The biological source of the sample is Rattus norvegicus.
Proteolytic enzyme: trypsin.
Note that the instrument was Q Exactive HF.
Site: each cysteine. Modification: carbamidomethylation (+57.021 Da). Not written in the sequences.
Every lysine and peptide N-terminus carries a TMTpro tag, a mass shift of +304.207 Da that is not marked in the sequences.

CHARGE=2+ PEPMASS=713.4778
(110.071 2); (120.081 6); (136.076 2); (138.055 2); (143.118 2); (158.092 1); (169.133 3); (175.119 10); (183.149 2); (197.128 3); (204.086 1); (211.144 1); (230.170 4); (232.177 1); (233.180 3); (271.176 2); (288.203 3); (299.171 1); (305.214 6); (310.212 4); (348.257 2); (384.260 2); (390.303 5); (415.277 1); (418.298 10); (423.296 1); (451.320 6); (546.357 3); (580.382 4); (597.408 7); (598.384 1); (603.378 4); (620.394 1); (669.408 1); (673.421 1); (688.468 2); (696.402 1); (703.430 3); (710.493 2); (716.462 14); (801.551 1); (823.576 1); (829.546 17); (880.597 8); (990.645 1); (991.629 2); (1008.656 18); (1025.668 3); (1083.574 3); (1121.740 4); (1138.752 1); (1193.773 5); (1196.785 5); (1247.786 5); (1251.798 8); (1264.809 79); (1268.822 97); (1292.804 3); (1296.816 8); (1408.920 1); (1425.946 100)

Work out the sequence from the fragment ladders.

A precursor at m/z 713.4778 with charge 2+ means a neutral mass of 1424.941 Da.

y-ion series, C-terminus onward, starting at 19.018 (water plus a proton):
y1 175.119: +156.101 = R
y2 288.203: +113.084 = L/I
y? 597.408: +309.205 = a stretch that the mass alone does not identify
y? 710.493: +113.085 = L/I
y? 823.576: +113.083 = L/I
y? 880.597: +57.021 = G
y? 1008.656: +128.059 = Q
Subtracting the last y ion from MH+: 417.29 = L/I with the terminal +304.21

b-ion ladder, read starting at the N-terminus, from a single proton (1.007):
b1 418.298: +417.291 = L/I with the terminal +304.21
b2 546.357: +128.059 = Q
b3 603.378: +57.021 = G
b4 716.462: +113.084 = L/I
b5 829.546: +113.084 = L/I
b7 1025.668: +196.122 = a gap that could be P + V
b8 1138.752: +113.084 = L/I
Last b -> MH+ - H2O (whole peptide): 269.19 = a gap that could be L/I + R

Result: LQGLL{196.122}LLR, incomplete where a mass is shown. I and L are not distinguished.

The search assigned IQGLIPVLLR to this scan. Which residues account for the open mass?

196.122 Da is PV, whose residues add up to 196.121.
Total: 1424.940 Da calculated, 1424.941 Da from the precursor.

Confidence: 99%
Explained peaks: 175.119 -> y1, 288.203 -> y2, 597.408 -> y5, 710.493 -> y6, 823.576 -> y7, 880.597 -> y8, 1008.656 -> y9, 418.298 -> b1, 546.357 -> b2, 603.378 -> b3, 716.462 -> b4, 829.546 -> b5, 1025.668 -> b7, 1138.752 -> b8, 158.092 -> y1-NH3, 271.176 -> y2-NH3, 384.260 -> y3-NH3, 580.382 -> y5-NH3, 991.629 -> y9-NH3, 390.303 -> a1, 688.468 -> a4, 801.551 -> a5, 1425.946 -> p, 299.171 -> internal-QGL, 310.212 -> internal-IPV, 423.296 -> internal-LIPV, 305.214 -> whole tag